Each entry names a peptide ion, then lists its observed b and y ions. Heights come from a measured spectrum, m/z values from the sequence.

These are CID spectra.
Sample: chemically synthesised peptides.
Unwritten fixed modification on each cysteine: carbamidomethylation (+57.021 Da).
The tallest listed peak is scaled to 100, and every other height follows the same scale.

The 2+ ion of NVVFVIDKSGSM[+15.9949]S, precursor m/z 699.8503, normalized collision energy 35
214.119 8 b2
253.085 4 y2
313.187 39 b3
340.117 7 y3
397.139 11 y4
458.269 2 b8++
460.255 35 b4
470.226 3 y9++
484.171 18 y5
530.295 2 b10++
543.760 7 y10++
559.324 56 b5
573.811 6 b11++
593.295 20 y11++
612.266 32 y6
642.829 9 y12++
647.329 29 b12++
672.408 62 b6
727.293 71 y7
787.435 19 b7
840.377 100 y8
915.530 22 b8
939.445 57 y9
1002.562 27 b9
1059.583 23 b10
1086.514 84 y10
1146.615 16 b11
1185.582 35 y11

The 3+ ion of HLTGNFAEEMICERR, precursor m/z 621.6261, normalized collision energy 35
251.150 10 b2
331.220 1 y2
432.713 2 y6++
497.234 2 y7++
565.750 2 b10++
670.331 1 b6
756.340 14 y12++
766.829 2 b13++
806.864 100 y13++
844.880 3 b14++
863.406 30 y14++
864.418 6 y6
870.410 1 b8
999.453 1 b9

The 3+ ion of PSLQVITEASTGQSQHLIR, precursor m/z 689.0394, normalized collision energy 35
269.677 2 y4++
288.203 8 y2
298.176 10 b3
377.222 6 y6++
401.287 8 y3
426.235 20 b4
441.251 2 y7++
520.286 7 y9++
525.303 22 b5
538.346 10 y4
563.802 15 y10++
599.320 21 y11++
638.387 18 b6
663.842 10 y12++
666.405 12 y5
714.365 40 y13++
739.435 5 b7
753.437 13 y6
770.908 100 y14++
820.442 75 y15++
832.916 13 b16++
868.477 31 b8
881.495 10 y7
884.471 67 y16++
889.458 15 b17++
938.517 18 y8
939.515 16 b9
941.013 77 y17++
946.000 6 b18++
984.529 47 y18++
1026.547 2 b10
1039.564 3 y9
1126.596 5 y10
1127.594 6 b11
1197.633 2 y11
1312.674 1 b13

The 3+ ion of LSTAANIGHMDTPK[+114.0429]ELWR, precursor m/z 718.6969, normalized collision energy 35
361.198 7 y2
373.208 2 b4
423.235 3 y5++
444.245 4 b5
471.761 45 y6++
474.282 10 y3
498.750 2 b10++
522.285 30 y7++
556.264 4 b11++
558.288 3 b6
579.799 4 y8++
603.325 20 y4
606.788 7 b12++
645.319 9 y9++
655.314 10 b13++
671.372 7 b7
728.394 2 b8
742.359 40 y11++
776.383 5 b14++
798.901 10 y12++
840.904 7 b15++
845.463 5 y5
855.923 55 y13++
865.453 4 b9
891.441 37 y14++
897.446 4 b16++
926.960 45 y15++
942.516 17 y6
977.484 100 y16++
990.486 8 b17++
996.493 4 b10
1021.000 36 y17++
1043.563 6 y7
1111.520 8 b11
1158.590 3 y8
1212.568 11 b12
1289.631 3 y9

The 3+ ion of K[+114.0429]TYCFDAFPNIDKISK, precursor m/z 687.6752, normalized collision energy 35
234.145 3 y2
334.147 2 b4++
344.193 10 b2
347.229 2 y3
409.243 2 y7++
457.769 63 y8++
465.195 3 b6++
475.324 10 y4
500.713 9 b7++
507.256 4 b3
531.303 15 y9++
566.822 32 y10++
574.247 8 b8++
590.351 8 y5
622.774 3 b9++
624.335 4 y11++
667.287 9 b4
679.795 7 b10++
697.869 3 y12++
703.435 7 y6
736.337 2 b11++
777.885 10 y13++
793.851 2 b12++
814.355 4 b5
817.478 12 y7
857.898 2 b13++
859.416 31 y14++
909.940 17 y15++
914.531 100 y8
929.382 15 b6
957.956 5 b15++
1000.419 33 b7
1061.599 6 y9
1132.636 3 y10
1147.488 27 b8
1247.663 1 y11

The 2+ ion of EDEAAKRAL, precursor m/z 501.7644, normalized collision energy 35
203.139 2 y2
245.077 12 b2
279.690 4 y5++
315.208 12 y6++
359.240 21 y3
374.119 12 b3
379.730 100 y7++
400.698 8 b7++
436.217 60 b8++
437.243 44 y8++
445.157 18 b4
487.335 33 y4
516.194 3 b5
558.372 29 y5
629.409 32 y6
758.452 7 y7
800.390 3 b7
871.427 5 b8
873.479 12 y8

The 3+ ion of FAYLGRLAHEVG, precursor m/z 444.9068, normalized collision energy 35
219.113 16 b2
382.176 4 b3
411.237 8 b7++
419.730 28 y8++
476.272 10 y9++
495.260 1 b4
515.285 2 b9++
557.804 100 y10++
579.806 10 b10++
593.322 35 y11++
629.341 1 b11++

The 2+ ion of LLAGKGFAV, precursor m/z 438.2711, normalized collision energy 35
189.123 2 y2
227.175 37 b2
298.213 4 b3
379.732 3 b8++
381.729 2 y8++
578.330 9 y6
649.367 100 y7
687.419 3 b7
758.456 9 b8
762.451 3 y8

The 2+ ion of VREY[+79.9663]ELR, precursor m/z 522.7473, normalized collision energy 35
175.119 8 y1
256.177 5 b2
288.203 88 y2
385.219 3 b3
417.246 1 y3
473.213 8 y6++
628.249 3 b4
660.275 6 y4
757.292 100 b5
789.318 13 y5
870.376 19 b6

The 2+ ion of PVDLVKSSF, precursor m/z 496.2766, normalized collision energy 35
166.086 11 y1
197.128 24 b2
234.626 3 y4++
253.118 5 y2
312.155 22 b3
340.150 3 y3
398.216 2 y7++
413.737 12 b8++
425.239 21 b4
447.750 2 y8++
468.245 26 y4
524.308 13 b5
567.314 24 y5
652.403 4 b6
680.398 16 y6
739.435 4 b7
795.425 100 y7
826.467 11 b8
894.493 10 y8

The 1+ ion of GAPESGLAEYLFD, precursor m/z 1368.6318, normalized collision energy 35
612.299 3 b7
683.336 9 b8
757.340 6 y6
812.378 16 b9
870.424 2 y7
927.446 2 y8
975.442 41 b10
1014.478 4 y9
1088.526 74 b11
1235.594 100 b12
1240.573 88 y11

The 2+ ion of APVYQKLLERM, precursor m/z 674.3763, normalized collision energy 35
268.166 6 b3
306.159 16 y2
395.236 2 y6++
400.737 2 b7++
431.229 7 b4
435.202 22 y3
459.265 4 y7++
521.800 2 b9++
540.797 47 y8++
548.286 40 y4
559.287 22 b5
590.331 21 y9++
599.851 100 b10++
638.858 88 y10++
661.370 47 y5
687.382 10 b6
789.465 47 y6
800.466 15 b7
913.551 17 b8
917.524 34 y7
1042.593 14 b9
1080.587 48 y8
1179.655 13 y9
1198.694 2 b10